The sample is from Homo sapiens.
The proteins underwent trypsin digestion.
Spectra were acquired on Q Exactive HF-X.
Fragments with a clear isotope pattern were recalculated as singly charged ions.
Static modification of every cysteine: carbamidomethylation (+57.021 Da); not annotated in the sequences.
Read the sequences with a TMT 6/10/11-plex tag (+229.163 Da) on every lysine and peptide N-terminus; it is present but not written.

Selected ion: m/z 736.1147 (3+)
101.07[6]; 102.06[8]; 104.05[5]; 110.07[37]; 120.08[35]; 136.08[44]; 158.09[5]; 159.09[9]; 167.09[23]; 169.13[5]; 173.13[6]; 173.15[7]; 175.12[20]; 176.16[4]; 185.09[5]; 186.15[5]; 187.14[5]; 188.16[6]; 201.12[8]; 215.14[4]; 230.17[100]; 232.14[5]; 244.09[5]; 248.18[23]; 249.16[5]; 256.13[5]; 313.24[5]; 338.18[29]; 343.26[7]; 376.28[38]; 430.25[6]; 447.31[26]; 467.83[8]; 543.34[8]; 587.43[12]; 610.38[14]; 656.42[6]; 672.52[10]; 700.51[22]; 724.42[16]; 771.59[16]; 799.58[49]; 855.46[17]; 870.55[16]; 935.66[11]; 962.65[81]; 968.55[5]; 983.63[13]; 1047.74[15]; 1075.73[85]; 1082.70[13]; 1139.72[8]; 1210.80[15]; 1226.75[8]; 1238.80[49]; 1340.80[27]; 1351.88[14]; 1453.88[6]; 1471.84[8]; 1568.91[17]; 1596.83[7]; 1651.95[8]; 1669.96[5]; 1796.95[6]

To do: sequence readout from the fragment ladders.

The precursor has m/z 736.1147 and charge 3+, which gives a neutral mass of 2205.322 Da.

y ions, from the C-terminus, starting at water plus a proton (19.018):
y1 376.28: +357.26 = K(+229.16)
y2 447.31: +71.03 = A
y3 610.38: +163.07 = Y
y4 724.42: +114.04 = N
y5 855.46: +131.04 = M
y6 968.55: +113.09 = L/I
From the last y ion to the whole peptide (MH+): 1237.78 = an unassigned stretch

b ions, from the N-terminus, starting at a proton (1.007):
b1 587.43: +586.42 = K(+229.16) with the terminal +229.16
b2 700.51: +113.08 = L/I
b3 799.58: +99.07 = V
b4 962.65: +163.07 = Y
b5 1075.73: +113.08 = L/I
b6 1238.80: +163.07 = Y
b7 1351.88: +113.08 = L/I

The assignment is KLVYLYLMNYAK, and calculation gives its mass as 2205.320 Da. Note that the steps do not separate L from I.

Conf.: 99%
Matched peaks:
| m/z | ion |
|---|---|
| 104.05 | imm. M |
| 136.08 | imm. Y |
| 230.17 | cleaved tag |
| 376.28 | y1 |
| 447.31 | y2 |
| 587.43 | b1 |
| 610.38 | y3 |
| 672.52 | a2 |
| 700.51 | b2 |
| 724.42 | y4 |
| 771.59 | a3 |
| 799.58 | b3 |
| 855.46 | y5 |
| 962.65 | b4 |
| 968.55 | y6 |
| 1047.74 | a5 |
| 1075.73 | b5 |
| 1210.80 | a6 |
| 1238.80 | b6 |
| 1351.88 | b7 |